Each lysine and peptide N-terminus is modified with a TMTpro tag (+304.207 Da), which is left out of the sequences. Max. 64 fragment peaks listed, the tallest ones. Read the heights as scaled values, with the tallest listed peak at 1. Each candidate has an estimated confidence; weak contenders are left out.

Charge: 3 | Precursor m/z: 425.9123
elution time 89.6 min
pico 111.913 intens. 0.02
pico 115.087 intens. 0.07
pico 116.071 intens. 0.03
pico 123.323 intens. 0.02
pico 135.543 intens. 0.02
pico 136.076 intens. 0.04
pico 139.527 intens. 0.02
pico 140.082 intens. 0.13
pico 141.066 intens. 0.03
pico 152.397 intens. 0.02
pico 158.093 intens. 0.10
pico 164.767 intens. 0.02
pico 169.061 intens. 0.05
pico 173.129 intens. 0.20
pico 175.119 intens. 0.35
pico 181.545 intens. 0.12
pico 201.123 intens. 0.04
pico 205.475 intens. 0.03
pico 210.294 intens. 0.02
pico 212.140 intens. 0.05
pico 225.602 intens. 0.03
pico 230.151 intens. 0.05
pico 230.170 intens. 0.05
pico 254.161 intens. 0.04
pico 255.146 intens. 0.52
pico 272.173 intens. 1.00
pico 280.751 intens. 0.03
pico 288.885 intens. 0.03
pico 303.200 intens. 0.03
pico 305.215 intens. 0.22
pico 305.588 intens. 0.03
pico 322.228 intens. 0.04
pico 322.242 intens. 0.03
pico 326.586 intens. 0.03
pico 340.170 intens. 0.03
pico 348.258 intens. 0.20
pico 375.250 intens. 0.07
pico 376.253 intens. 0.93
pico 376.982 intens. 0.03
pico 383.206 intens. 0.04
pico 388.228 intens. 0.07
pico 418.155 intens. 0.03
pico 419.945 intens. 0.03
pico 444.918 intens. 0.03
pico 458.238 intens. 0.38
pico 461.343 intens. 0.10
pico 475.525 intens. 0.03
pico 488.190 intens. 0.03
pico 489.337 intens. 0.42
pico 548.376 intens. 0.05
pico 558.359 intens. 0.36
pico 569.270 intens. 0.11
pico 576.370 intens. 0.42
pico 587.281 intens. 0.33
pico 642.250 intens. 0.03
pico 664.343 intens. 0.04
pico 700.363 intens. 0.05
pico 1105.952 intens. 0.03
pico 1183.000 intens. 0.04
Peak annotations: y1-NH3 at 158.093, int. IS-CO at 173.129, y1 at 175.119, int. IS at 201.123, y2-H2O at 254.161, y2-NH3 at 255.146, y2 at 272.173, cleaved tag at 305.215, a1 at 348.258, b1 at 376.253, y3-H2O at 383.206, y4 at 458.238, a2 at 461.343, b2 at 489.337, a3 at 548.376, b3-H2O at 558.359, y5-H2O at 569.270, b3 at 576.370, y5 at 587.281, y6 at 700.363
Call: AISLEGEPR
Estimated probability: 99%
Matched intensity: 79%
Stretches of unproven order: G6-E7

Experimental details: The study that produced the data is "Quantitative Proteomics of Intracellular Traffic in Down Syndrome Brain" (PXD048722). The sample was prepared from Mus musculus. Experimental condition: strain: Ts65Dn x B6C3F1 offspring; material: cerebral cortex synaptic fraction; extract: Triton-insoluble synaptic fraction. Digestion was done with trypsin. Measurements were performed with Orbitrap Fusion as the instrument.